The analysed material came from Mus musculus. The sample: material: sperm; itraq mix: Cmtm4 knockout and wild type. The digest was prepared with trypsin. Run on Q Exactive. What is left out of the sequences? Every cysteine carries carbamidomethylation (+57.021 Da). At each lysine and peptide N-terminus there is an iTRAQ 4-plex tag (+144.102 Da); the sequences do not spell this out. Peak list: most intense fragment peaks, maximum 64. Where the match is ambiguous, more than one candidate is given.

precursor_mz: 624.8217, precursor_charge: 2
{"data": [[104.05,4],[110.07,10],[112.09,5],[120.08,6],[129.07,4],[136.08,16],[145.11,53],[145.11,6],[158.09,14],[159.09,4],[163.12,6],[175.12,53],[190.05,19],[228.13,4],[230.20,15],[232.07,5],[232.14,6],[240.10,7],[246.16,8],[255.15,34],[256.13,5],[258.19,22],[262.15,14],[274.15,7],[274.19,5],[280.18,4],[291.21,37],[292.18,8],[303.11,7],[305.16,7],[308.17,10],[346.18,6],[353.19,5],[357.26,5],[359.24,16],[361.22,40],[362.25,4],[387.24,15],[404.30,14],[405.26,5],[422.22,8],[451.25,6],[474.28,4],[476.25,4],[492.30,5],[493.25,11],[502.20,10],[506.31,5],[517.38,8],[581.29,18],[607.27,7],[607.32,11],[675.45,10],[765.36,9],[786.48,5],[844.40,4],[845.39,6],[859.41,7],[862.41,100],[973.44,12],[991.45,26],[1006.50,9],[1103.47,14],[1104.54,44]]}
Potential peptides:
* LEPGTMDSVR: 99%
Chemical formula: C49[13C]3H89N14[15N]O18S
Intensity explained: 48%
Fragment matches: y8 at 862.41, y1 at 175.12, intact tag at 145.11, y3 at 361.22, y9 at 991.45, b1 at 258.19, a2 at 359.24, b2 at 387.24, a1 at 230.20, y1-NH3 at 158.09, y9-H2O at 973.44, PGTMD internal at 502.20, y7 at 765.36, PGT internal at 256.13, immonium R-NH3 at 112.09, y2 at 274.19, y4 at 476.25, y8-H2O at 844.40, immonium M at 104.05